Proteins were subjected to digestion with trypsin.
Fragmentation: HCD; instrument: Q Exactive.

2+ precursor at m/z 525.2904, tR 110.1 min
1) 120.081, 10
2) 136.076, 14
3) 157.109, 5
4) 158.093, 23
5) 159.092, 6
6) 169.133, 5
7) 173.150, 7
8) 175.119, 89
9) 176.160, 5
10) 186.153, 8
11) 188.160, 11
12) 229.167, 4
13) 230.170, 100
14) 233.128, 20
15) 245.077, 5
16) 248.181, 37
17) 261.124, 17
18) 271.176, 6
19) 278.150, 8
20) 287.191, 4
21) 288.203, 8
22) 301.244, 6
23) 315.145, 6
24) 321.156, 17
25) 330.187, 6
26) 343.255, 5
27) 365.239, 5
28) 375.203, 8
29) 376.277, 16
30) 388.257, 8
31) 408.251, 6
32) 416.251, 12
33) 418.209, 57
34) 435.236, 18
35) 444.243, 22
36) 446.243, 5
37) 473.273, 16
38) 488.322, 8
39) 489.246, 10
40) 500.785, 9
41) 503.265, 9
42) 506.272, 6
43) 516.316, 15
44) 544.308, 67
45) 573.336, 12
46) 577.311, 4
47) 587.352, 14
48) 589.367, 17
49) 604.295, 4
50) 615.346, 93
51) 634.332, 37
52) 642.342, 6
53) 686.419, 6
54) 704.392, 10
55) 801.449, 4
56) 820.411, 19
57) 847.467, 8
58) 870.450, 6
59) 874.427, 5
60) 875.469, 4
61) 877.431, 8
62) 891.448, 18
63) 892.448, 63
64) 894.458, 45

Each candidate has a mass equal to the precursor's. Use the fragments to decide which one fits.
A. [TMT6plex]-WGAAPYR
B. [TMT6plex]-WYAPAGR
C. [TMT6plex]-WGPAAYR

Select A ([TMT6plex]-WGAAPYR). Counting the matched b and y ions gives 10 for A, 4 for B and 6 for C.

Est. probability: 95%
Ions assigned: 230.170 (whole tag), 615.346 (b4), 175.119 (y1), 544.308 (b3), 418.209 (y3-NH3), 634.332 (y6), 158.093 (y1-NH3), 233.128 (int(PY-CO)), 435.236 (y3), 321.156 (y2-NH3), 261.124 (int(PY)), 473.273 (b2), 516.316 (a3), 587.352 (a4), 136.076 (imm. Y), 416.251 (b1), 489.246 (y4-NH3), 388.257 (a1), 847.467 (a6), 506.272 (y4), 159.092 (imm. W), 157.109 (y1-H2O), 577.311 (y5), 875.469 (b6)